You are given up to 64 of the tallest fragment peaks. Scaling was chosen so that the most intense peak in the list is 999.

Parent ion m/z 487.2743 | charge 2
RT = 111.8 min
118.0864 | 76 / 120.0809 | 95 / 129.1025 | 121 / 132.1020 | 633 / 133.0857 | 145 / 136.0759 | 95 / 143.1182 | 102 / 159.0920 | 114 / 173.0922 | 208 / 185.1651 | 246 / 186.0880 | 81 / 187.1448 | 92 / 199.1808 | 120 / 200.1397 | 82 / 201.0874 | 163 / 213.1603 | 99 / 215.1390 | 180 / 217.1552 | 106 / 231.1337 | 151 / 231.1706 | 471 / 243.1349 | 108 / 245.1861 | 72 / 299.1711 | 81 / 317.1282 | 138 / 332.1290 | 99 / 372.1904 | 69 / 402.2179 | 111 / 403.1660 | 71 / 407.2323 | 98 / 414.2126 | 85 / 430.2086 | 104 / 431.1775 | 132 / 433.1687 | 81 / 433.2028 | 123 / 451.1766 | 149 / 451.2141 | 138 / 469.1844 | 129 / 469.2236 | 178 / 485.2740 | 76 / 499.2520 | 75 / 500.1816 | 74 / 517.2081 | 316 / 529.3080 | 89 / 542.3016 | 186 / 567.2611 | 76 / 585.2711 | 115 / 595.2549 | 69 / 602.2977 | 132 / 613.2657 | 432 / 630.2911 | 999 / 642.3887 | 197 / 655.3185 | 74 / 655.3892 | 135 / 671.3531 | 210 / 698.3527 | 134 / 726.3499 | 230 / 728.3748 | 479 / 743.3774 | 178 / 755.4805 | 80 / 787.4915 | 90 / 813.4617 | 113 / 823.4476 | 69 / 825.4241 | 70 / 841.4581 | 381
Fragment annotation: 132.1020 = y(1), 173.0922 = a(2), 201.0874 = b(2), 213.1603 = y(2)-H2O, 231.1706 = y(2), 299.1711 = int ANI, 317.1282 = int MAN, 332.1290 = b(3), 403.1660 = b(4), 500.1816 = b(5)-NH3, 517.2081 = b(5), 602.2977 = a(6), 613.2657 = b(6)-NH3, 630.2911 = b(6), 726.3499 = b(7)-NH3, 743.3774 = b(7), 825.4241 = b(8)-NH3
Putative IDs:
- AEMANILVI	confident, 99%
Calculated mass: 972.5314 Da
Precursor error: +2.7 ppm
Intensity explained: 42%
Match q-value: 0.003
Species: Homo sapiens
Stretches of unproven order: A1-E2

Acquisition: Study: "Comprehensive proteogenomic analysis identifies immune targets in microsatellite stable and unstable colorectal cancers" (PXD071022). This sample is of Homo sapiens origin. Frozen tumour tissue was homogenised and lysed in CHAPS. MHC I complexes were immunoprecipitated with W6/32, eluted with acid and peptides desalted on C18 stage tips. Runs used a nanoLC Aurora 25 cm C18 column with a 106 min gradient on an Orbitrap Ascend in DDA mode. Recorded for this sample: material: primary tumor tissue (large intestine); clinical group: mucinous adenocarcinoma; extract: HLA class I peptides (W6/32 immunoprecipitation). Enzyme field: none; sample not digested. Measured on Orbitrap Ascend.